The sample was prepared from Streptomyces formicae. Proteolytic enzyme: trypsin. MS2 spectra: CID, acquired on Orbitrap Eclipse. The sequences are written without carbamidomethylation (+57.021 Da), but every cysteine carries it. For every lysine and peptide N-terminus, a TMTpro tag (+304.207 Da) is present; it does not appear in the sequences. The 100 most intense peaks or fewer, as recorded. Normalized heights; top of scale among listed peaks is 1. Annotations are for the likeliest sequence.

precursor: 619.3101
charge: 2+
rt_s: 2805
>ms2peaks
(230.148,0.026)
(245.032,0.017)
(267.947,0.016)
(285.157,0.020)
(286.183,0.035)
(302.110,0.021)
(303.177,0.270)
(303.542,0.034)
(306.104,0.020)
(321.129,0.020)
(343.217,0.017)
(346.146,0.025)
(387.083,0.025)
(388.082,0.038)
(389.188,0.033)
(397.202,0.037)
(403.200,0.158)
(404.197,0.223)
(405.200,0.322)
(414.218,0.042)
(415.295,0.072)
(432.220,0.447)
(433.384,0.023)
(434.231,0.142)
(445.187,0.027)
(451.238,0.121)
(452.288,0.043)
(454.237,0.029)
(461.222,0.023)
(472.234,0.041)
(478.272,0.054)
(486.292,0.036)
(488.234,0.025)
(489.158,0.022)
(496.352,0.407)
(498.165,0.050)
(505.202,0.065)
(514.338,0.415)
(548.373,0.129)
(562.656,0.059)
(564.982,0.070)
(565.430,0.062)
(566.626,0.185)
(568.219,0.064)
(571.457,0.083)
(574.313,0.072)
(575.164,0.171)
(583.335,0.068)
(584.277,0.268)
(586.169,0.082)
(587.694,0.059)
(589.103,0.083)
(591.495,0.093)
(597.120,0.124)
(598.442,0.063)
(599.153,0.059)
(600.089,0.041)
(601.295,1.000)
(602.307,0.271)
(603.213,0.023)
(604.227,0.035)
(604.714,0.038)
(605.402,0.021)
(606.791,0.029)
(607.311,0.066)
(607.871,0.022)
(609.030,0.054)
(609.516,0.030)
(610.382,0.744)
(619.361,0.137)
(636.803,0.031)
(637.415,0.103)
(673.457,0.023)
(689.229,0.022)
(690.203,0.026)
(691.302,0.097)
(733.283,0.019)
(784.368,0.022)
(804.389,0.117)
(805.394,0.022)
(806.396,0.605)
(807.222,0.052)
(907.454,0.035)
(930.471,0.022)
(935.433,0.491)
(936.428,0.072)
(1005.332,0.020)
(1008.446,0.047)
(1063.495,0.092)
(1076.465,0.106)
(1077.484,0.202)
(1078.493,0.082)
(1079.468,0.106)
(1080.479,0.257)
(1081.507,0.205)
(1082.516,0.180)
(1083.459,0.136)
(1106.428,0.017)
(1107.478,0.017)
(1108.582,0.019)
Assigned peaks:
y2 +QR: 303.18
y3 +E: 432.22
b4: 806.40
b5 +E: 935.43
b6 +Q: 1063.50
a5: 907.45
b5 isotope: 936.43
Matches:
1) EAWDEQR, 98%
Modifications: only the fixed ones; Chemical formula: C47[13C]7H81N13[15N]2O18; Mass error: -0.2 ppm; Taxon: Streptomyces formicae; Order taken from the database: E1-D4